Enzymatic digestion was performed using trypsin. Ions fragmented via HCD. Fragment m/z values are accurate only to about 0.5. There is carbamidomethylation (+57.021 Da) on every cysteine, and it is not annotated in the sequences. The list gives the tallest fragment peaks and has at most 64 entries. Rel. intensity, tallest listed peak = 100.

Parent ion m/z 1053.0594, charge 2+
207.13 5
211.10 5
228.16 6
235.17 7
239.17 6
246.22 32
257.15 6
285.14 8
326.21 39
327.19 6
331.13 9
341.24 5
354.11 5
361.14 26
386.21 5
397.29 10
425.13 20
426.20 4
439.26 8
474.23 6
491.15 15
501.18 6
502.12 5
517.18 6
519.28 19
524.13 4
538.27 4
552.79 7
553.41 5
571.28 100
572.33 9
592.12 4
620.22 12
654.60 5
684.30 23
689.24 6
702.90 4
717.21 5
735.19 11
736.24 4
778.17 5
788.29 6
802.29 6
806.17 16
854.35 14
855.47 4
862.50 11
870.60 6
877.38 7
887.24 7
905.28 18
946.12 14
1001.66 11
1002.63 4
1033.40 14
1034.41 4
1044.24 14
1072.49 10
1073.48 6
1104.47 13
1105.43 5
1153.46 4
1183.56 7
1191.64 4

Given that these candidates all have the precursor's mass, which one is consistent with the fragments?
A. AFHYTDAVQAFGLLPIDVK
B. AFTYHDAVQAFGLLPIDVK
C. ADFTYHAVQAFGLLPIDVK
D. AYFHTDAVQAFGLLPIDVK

(D)

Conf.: 99%
Fragment annotation: 571.28: y5+, 246.22: y2+, 361.14: y3+, 684.30: y6+, 519.28: b4+, 905.28: b8+, 806.17: b7+, 491.15: a4+, 1044.24: prec-H2O++, 1033.40: b9+, 854.35: y8+, 1104.47: b10+, 620.22: b5+, 862.50: y16++, 1001.66: y9+, 735.19: b6+, 1072.49: y10+, 572.33: y5+ iso1, 877.38: a8+, 235.17: b2+, 887.24: b8-H2O+, 1183.56: y11-NH3+, 1073.48: y10+ iso1, 501.18: b4-H2O+, 474.23: y4+, 228.16: y2-H2O+, 788.29: b7-H2O+, 354.11: a3+, 1105.43: b10+ iso1, 207.13: a2+, 778.17: a7+, 717.21: b6-H2O+, 1002.63: y9+ iso1, 736.24: b6+ iso1, 855.47: y8+ iso1, 1034.41: b9+ iso1